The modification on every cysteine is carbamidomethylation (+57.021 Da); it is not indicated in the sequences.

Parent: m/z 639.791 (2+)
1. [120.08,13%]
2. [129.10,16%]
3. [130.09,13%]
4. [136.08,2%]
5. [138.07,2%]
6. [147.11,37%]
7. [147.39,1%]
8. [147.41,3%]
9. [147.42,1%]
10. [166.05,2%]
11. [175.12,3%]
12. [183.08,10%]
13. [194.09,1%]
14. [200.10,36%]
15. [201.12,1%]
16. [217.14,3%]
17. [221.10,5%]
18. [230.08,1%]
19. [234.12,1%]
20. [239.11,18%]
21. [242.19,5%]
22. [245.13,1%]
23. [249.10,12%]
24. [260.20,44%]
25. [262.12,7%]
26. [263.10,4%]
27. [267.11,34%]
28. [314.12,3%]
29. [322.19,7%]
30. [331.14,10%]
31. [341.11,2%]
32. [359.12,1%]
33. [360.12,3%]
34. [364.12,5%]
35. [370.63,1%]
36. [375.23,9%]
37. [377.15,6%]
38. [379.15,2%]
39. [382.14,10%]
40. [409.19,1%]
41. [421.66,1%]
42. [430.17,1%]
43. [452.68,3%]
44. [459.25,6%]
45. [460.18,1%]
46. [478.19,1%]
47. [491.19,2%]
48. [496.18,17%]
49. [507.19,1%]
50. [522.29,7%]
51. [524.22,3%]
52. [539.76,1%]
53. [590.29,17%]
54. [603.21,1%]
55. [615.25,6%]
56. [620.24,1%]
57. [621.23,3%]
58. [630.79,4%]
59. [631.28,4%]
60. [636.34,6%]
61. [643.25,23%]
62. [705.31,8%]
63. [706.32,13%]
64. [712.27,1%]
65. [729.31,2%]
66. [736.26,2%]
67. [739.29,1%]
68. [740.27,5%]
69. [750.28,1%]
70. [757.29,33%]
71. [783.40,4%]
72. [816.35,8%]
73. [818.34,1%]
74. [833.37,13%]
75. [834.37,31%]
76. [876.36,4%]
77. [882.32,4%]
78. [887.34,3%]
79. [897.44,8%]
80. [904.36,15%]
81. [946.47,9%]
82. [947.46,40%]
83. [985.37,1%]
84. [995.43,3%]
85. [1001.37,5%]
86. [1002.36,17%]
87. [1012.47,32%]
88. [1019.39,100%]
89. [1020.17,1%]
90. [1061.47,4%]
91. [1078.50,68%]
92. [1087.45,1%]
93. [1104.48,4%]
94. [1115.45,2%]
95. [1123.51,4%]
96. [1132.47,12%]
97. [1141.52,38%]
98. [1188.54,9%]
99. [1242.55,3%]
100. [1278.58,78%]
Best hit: HEDNFNFDIK (99%)
Formula: C57H79N15O19
Theoretical neutral mass: 1277.5677 Da
From protein: Fumarylacetoacetase (LOC113499314, A0A7E5W5P6)
Residues: 291-300
Species: Trichoplusia ni
Observed mass: 1277.567 Da
Order not fixed by the main ion series: none
Matched peaks: 120.08 (immonium F) | 129.10 (y1-H2O) | 130.09 (y1-NH3) | 147.11 (y1) | 230.08 (int. DN) | 234.12 (int. NF-CO) | 239.11 (a2) | 242.19 (y2-H2O) | 249.10 (b2-H2O) | 260.20 (y2) | 262.12 (int. NF) | 263.10 (int. FD) | 267.11 (b2) | 364.12 (b3-H2O) | 370.63 (b6-NH3^2+) | 375.23 (y3) | 377.15 (int. DNF) | 379.15 (b6^2+) | 382.14 (b3) | 409.19 (int. FNF) | 452.68 (b7^2+) | 491.19 (int. DNFN) | 496.18 (b4) | 522.29 (y4) | 524.22 (int. FNFD) | 615.25 (a5) | 630.79 (precursor-H2O^2+) | 631.28 (precursor-NH3^2+) | 636.34 (y5) | 643.25 (b5) | 740.27 (b6-NH3) | 757.29 (b6) | 783.40 (y6) | 876.36 (a7) | 887.34 (b7-NH3) | 897.44 (y7) | 904.36 (b7) | 1001.37 (b8-H2O) | 1002.36 (b8-NH3) | 1012.47 (y8) | 1019.39 (b8) | 1104.48 (a9) | 1115.45 (b9-NH3) | 1123.51 (y9-H2O) | 1132.47 (b9) | 1141.52 (y9) | 1278.58 (precursor)

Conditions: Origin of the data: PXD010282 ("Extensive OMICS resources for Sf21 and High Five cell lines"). The study covers Spodoptera frugiperda and Trichoplusia ni. Sample conditions: strain: High Five; material: cells; extract: tryptic peptides, high pH reversed-phase prefractionated; method: MaxQuant Andromeda peak list, HCD FTMS. The proteins were cleaved with trypsin. Note that fragments of known charge are reported as if singly charged.